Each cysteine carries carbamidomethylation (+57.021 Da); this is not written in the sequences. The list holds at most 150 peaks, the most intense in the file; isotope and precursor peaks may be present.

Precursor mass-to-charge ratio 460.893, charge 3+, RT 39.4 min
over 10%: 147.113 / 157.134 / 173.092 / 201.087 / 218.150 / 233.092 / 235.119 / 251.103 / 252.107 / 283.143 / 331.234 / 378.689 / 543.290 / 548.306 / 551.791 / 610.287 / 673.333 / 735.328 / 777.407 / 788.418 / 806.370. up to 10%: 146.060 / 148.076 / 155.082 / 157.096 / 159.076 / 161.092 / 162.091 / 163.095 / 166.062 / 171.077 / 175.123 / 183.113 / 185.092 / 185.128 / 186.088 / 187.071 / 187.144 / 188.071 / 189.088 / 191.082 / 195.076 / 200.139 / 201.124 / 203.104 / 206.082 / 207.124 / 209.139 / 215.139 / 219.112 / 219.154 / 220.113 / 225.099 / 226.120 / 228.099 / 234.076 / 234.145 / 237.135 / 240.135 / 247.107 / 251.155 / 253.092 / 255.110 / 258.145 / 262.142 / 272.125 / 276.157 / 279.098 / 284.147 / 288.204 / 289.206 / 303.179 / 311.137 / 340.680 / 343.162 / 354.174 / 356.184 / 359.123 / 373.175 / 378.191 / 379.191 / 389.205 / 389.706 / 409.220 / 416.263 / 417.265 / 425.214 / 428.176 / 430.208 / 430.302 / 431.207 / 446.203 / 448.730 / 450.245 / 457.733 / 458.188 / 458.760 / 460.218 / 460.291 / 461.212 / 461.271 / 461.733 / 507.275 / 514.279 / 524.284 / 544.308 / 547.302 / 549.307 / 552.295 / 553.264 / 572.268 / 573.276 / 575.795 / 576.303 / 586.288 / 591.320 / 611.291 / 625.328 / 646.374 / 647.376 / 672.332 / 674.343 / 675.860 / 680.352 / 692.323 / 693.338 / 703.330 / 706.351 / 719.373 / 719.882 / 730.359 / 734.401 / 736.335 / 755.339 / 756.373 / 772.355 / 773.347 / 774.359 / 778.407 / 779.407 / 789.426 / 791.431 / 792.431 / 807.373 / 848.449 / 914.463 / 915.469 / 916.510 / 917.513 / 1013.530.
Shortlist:
- DYGEKDNEVLAK 99%
Modified residues: none | Molecular formula: C59H93N15O23 | Calculated monoisotopic mass: 1379.6569 Da | Bond coverage: 7 of 11 | Protein: Endoplasmic reticulum resident protein 29 (A0A8R1WIC2) | Location: 83-94 | Precursor neutral mass: 1379.657 Da
Ions assigned: 147.113 (y1), 218.150 (y2), 331.234 (y3), 430.302 (y4), 788.418 (y7), 916.510 (y8), 458.760 (y8^2), 551.791 (y10^2), 279.098 (b2), 200.139 (y2-H2O), 201.124 (y2-NH3), 450.245 (y8-NH3^2), 514.279 (y9-H2O^2), 251.103 (a2), 343.162 (int. NEV), 359.123 (int. DNE), 373.175 (int. EKD), 458.188 (int. DNEV), 219.154 (y2 iso1), 252.107 (a2 iso1), 552.295 (y10^2 iso1), 789.426 (y7 iso1), 917.513 (y8 iso1)
Another precursor seems to contribute: AGGSVMIQR [z=2] - 186.088 (b3), 303.179 (y2), 416.263 (y3), 547.302 (y4), 646.374 (y5)

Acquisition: In terms of species, the sample is from Bombyx mori. The sample: material: whole animal; time: egg, freshly laid (white); stage: egg. Protease used: trypsin. Fragmentation was carried out by HCD, with Orbitrap Exploris 480 as the instrument.